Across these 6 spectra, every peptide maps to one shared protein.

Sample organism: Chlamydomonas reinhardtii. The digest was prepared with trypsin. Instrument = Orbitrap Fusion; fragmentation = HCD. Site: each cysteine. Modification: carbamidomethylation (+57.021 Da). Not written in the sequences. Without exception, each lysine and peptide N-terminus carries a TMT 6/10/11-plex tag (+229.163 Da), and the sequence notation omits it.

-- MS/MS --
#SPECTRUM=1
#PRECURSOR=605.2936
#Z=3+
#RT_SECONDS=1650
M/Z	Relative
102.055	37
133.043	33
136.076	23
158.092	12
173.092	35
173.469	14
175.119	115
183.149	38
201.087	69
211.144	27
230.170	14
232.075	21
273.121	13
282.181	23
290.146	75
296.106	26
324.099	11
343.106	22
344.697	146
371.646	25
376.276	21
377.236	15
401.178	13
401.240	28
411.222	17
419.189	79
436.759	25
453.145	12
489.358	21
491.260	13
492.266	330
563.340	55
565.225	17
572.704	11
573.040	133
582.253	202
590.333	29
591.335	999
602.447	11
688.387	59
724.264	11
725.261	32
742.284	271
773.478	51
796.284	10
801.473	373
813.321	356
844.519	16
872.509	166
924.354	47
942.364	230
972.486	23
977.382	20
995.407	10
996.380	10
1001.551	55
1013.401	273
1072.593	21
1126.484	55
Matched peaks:
102.055  immonium E
133.043  immonium C(cam)
136.076  immonium Y
158.092  y(1)-17
173.092  int(AE-28)
175.119  y(1)
183.149  int(PL-28)
201.087  int(AE)
211.144  int(PL)
230.170  cleaved tag
232.075  int(AC)
273.121  y(2)-17
282.181  int(PLA)
290.146  y(2)
371.646  y(5)^2+
377.236  b(1)
401.178  y(3)-18
411.222  int(PLAE)
419.189  y(3)
453.145  int(CYE)
492.266  b(2)
563.340  a(3)
565.225  y(4)-17
582.253  y(4)
591.335  b(3)
688.387  b(4)
725.261  y(5)-17
742.284  y(5)
773.478  a(5)
801.473  b(5)
813.321  y(6)
844.519  a(6)
872.509  b(6)
924.354  y(7)-18
942.364  y(7)
996.380  y(8)-17
1001.551  b(7)
1013.401  y(8)
1072.593  b(8)
1126.484  y(9)
Candidates:
* FDVPLAEACYEDR - near certain, 99%

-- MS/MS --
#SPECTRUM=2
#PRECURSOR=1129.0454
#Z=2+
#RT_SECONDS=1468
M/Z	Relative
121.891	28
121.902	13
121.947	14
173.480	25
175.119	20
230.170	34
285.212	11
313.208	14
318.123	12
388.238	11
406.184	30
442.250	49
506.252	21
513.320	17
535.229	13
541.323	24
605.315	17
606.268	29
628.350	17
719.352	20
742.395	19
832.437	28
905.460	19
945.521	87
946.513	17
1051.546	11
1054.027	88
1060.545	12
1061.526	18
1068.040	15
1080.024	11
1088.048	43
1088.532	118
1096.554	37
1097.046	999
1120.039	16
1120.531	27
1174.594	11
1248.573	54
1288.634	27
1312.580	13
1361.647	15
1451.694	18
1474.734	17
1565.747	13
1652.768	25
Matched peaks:
175.119  y(1)
230.170  cleaved tag
318.123  y(2)-17
406.184  y(3)
442.250  b(2)-64
506.252  b(2)
535.229  y(4)
541.323  b(3)-64
605.315  b(3)
606.268  y(5)
628.350  b(4)-64
719.352  y(6)
742.395  b(5)-64
832.437  y(7)
905.460  b(6)-64
945.521  y(8)
1060.545  y(9)
1097.046  parent-64^2+
1120.039  parent-18^2+
1120.531  parent-17^2+
1174.594  y(10)
1248.573  b(9)-64
1288.634  y(11)
1312.580  b(9)
1361.647  b(10)-64
1451.694  y(12)
1474.734  b(11)-64
1565.747  y(13)
1652.768  y(14)
Candidates:
* M[Oxidation]EVSNYNNDILLAEACR - near certain, 99%

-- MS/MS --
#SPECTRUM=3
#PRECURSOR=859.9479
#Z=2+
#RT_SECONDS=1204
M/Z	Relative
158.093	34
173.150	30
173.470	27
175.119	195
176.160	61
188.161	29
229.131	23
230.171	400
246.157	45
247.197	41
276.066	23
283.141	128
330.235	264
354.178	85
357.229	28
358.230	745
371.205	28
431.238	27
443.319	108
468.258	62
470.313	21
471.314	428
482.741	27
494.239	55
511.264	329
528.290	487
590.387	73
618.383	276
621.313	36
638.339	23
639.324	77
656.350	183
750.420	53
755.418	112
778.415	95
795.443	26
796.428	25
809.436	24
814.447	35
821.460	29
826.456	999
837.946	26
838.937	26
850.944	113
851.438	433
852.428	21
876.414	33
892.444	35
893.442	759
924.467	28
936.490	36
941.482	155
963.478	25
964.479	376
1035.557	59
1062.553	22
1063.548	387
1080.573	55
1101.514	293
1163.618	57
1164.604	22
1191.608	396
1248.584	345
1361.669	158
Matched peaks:
158.093  y(1)-17
175.119  y(1)
229.131  y(2)-17
230.171  cleaved tag
246.157  y(2)
276.066  int(CD)
283.141  int(QPG)
330.235  a(1)
354.178  int(PGQA)
358.230  b(1)
431.238  y(4)
443.319  a(2)
471.314  b(2)
511.264  y(5)-17
528.290  y(5)
590.387  a(3)
618.383  b(3)
639.324  y(6)-17
656.350  y(6)
750.420  a(4)
755.418  y(7)
778.415  b(4)
809.436  y(8)-17
826.456  y(8)
850.944  parent-18^2+
851.438  parent-17^2+
876.414  b(5)-17
893.442  b(5)
936.490  a(6)
941.482  y(9)
964.479  b(6)
1035.557  a(7)
1063.548  b(7)
1101.514  y(10)
1163.618  a(8)
1191.608  b(8)
1248.584  y(11)
1361.669  y(12)
Candidates:
* QLFCDAVQPGQAR - near certain, 99%

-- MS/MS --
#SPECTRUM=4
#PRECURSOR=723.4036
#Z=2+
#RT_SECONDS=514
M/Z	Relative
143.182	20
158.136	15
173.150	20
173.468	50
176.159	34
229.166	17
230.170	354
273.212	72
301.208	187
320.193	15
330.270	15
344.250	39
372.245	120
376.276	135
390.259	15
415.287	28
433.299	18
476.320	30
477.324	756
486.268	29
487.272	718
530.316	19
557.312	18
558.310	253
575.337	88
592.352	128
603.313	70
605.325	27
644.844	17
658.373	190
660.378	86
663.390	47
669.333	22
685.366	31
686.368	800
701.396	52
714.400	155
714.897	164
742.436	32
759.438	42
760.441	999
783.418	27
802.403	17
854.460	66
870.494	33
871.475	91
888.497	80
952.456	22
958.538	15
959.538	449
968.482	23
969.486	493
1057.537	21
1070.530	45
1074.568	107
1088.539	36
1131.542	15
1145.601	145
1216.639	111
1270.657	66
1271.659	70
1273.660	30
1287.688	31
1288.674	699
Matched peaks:
230.170  cleaved tag
273.212  a(1)
301.208  b(1)
344.250  a(2)
372.245  b(2)
376.276  y(1)
477.324  y(2)
487.272  b(3)
530.316  a(4)
558.310  b(4)
592.352  y(3)
658.373  a(5)
663.390  y(4)
686.368  b(5)
714.400  parent-18^2+
714.897  parent-17^2+
742.436  y(5)-18
760.441  y(5)
783.418  b(6)
854.460  b(7)
870.494  y(6)-18
871.475  y(6)-17
888.497  y(6)
952.456  b(8)-17
959.538  y(7)
969.486  b(8)
1057.537  y(8)-17
1070.530  b(9)
1074.568  y(8)
1145.601  y(9)
Candidates:
* AADAQPADTK - near certain, 99%

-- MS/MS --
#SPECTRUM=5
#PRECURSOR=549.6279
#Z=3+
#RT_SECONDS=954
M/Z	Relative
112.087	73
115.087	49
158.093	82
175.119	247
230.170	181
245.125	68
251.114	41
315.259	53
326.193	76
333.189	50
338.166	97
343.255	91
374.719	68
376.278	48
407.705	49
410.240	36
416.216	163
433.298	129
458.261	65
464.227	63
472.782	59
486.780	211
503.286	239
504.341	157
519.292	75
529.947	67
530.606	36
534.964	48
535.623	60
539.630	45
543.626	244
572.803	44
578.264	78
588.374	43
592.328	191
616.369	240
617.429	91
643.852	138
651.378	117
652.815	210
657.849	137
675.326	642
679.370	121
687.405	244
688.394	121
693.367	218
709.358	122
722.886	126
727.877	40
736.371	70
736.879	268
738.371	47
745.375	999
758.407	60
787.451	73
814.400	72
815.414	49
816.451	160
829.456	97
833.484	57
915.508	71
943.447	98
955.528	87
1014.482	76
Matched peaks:
112.087  immonium R-17
158.093  y(1)-17
175.119  y(1)
230.170  cleaved tag
245.125  y(2)-17
315.259  a(1)
333.189  y(3)
338.166  y(6)^2+
343.255  b(1)
407.705  y(7)-17^2+
416.216  y(7)^2+
464.227  y(4)
486.780  b(6)^2+
503.286  b(2)
543.626  parent-18^3+
572.803  y(10)^2+
588.374  a(3)
592.328  b(8)^2+
616.369  b(3)
652.815  y(11)^2+
657.849  b(9)^2+
675.326  y(6)
687.405  b(4)
693.367  b(10)^2+
727.877  b(11)-18^2+
736.879  b(11)^2+
814.400  y(7)-17
816.451  b(5)
943.447  y(8)-17
955.528  b(6)-17
1014.482  y(9)-17
Candidates:
* LCLAERPNMASR - near certain, 99%

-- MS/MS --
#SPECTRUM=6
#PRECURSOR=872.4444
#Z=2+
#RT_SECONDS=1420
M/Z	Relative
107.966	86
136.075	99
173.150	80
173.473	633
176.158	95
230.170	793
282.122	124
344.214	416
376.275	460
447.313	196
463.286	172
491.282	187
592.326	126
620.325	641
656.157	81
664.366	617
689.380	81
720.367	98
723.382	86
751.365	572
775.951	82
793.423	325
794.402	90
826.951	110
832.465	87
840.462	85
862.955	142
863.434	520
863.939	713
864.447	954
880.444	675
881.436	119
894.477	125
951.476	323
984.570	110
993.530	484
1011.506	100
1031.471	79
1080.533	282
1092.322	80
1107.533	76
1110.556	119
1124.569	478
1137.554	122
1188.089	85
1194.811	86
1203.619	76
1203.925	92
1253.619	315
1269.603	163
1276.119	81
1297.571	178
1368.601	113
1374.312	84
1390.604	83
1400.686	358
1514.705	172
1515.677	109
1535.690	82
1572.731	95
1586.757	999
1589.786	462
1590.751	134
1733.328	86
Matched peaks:
230.170  cleaved tag
344.214  b(1)
376.275  y(1)
447.313  y(2)
463.286  a(2)
491.282  b(2)
592.326  a(3)
620.325  b(3)
664.366  y(4)
751.365  b(4)
793.423  y(5)
863.434  parent-18^2+
863.939  parent-17^2+
864.447  b(5)
880.444  y(6)
951.476  b(6)
993.530  y(7)
1080.533  b(7)
1107.533  y(8)-17
1124.569  y(8)
1137.554  b(8)
1253.619  y(9)
1297.571  b(9)
1368.601  b(10)
1400.686  y(10)
Candidates:
* NFEMLSEGCAK - near certain, 99%

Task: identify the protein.
Golgi apparatus protein 1 (CHLRE_12g512000v5, A0A2K3D2H8).

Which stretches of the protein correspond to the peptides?
AADAQPADTK (188-197), FDVPLAEACYEDR (562-574), MEVSNYNNDILLAEACR (738-754), QLFCDAVQPGQAR (816-828), NFEMLSEGCAK (899-909), LCLAERPNMASR (939-950).

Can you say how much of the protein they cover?
76 of 1094 residues covered (7%).